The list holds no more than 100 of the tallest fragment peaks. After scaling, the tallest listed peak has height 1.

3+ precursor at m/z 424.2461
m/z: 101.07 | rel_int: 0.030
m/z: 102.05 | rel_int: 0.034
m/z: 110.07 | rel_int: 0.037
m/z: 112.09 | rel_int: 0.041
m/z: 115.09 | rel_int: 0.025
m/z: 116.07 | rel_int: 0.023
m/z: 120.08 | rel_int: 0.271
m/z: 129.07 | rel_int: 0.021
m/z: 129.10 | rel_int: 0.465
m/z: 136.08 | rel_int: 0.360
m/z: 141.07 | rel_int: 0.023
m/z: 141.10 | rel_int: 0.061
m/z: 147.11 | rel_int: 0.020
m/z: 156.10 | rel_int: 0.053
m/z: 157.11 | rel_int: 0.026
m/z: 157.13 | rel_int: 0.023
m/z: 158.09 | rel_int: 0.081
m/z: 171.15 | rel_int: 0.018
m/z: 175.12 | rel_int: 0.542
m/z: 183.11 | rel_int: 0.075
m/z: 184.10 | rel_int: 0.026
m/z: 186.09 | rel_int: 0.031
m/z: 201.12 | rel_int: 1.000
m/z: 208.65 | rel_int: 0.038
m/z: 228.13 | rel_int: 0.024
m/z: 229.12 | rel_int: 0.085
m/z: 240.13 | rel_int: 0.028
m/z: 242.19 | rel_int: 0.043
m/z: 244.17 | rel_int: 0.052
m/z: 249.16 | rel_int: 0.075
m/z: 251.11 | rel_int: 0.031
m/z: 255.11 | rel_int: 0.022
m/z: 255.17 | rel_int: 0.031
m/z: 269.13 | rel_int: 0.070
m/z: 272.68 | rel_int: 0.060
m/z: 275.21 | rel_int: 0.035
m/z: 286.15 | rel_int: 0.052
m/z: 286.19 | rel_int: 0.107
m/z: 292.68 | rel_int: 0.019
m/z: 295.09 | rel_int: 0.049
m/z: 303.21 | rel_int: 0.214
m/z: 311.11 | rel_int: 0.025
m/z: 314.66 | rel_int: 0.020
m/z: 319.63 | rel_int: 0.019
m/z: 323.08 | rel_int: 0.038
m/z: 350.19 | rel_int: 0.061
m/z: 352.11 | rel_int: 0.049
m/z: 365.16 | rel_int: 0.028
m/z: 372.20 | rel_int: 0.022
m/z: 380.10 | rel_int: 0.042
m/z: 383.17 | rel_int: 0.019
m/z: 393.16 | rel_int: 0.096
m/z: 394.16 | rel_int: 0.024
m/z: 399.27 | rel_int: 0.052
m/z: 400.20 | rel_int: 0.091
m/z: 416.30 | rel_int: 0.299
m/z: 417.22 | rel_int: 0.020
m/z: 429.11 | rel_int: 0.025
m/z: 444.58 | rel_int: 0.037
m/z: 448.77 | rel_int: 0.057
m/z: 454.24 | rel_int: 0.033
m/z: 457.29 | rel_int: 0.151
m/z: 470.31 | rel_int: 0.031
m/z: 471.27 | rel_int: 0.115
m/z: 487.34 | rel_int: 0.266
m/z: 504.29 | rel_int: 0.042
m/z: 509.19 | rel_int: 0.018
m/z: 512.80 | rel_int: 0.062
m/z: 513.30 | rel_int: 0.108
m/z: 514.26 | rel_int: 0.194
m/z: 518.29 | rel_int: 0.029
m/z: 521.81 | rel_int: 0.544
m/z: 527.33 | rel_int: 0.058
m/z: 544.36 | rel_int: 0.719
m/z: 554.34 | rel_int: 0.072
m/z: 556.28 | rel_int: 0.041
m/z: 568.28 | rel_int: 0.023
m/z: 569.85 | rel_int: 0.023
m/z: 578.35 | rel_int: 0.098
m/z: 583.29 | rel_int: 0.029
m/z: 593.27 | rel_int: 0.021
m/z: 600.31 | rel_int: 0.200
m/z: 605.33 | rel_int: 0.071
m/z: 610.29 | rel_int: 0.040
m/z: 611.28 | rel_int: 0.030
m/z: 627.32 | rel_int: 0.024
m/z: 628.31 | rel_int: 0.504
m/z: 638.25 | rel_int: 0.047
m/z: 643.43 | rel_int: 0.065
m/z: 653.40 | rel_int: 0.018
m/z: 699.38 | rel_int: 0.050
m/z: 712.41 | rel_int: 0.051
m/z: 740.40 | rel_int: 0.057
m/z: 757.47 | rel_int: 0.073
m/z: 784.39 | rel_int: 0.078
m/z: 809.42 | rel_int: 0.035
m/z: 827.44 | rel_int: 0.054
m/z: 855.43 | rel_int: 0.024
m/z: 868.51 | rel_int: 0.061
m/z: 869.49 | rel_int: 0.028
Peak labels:
* 175.12 = y1 +R
* 303.21 = y2 +K
* 416.30 = y3 +L
* 208.65 = y3++
* 487.34 = y4 +A
* 244.17 = y4++
* 544.36 = y5 +G
* 272.68 = y5++
* 643.43 = y6 +V
* 757.47 = y7 +N
* 457.29 = y8++ +R
* 521.81 = y9++ +E
* 578.35 = y10++ +L
* 229.12 = b2 +DL
* 514.26 = b4 +ER
* 628.31 = b5 +N
* 314.66 = b5++
* 784.39 = b7 +VG
* 855.43 = b8 +A
* 157.11 = y1-H2O
* 158.09 = y1-NH3
* 286.19 = y2-NH3
* 399.27 = y3-NH3
* 470.31 = y4-NH3
* 527.33 = y5-NH3
* 448.77 = y8-NH3++
* 512.80 = y9-H2O++
* 513.30 = y9-NH3++
* 610.29 = b5-H2O
* 611.28 = b5-NH3
* 201.12 = a2
* 600.31 = a5
* 827.44 = a8
* 101.07 = internal-GA-CO
* 129.07 = internal-GA
* 228.13 = internal-VGA
* 242.19 = internal-LK
* 286.15 = internal-ER
* 400.20 = internal-ERN
* 102.05 = immonium E
* 112.09 = immonium R-NH3
Sequence: DLERNVGALKR
Certainty: 99%
Next best: nothing close
Mods: none
Precursor neutral mass: 1269.716 Da

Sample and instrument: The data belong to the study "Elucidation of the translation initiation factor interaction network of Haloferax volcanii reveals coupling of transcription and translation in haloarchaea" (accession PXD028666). Sampled organism(s): Haloferax volcanii. The study maps the protein-protein interaction network of archaeal translation initiation factors and RNA polymerase subunits in Haloferax volcanii. N-terminally His6-tagged baits were overproduced in deletion or wild-type strains, affinity isolated under high salt, and co-isolated proteins identified by LC-MS/MS, with DHFR-overproducing and empty-vector strains as negative controls, in three biological replicates. Experimental condition: material: cytoplasmic extract, nickel affinity eluate; extract: His6-tag co-affinity isolation, tryptic digest. Cleavage enzyme: trypsin. Spectra from LTQ Orbitrap Velos, fragmentation method HCD.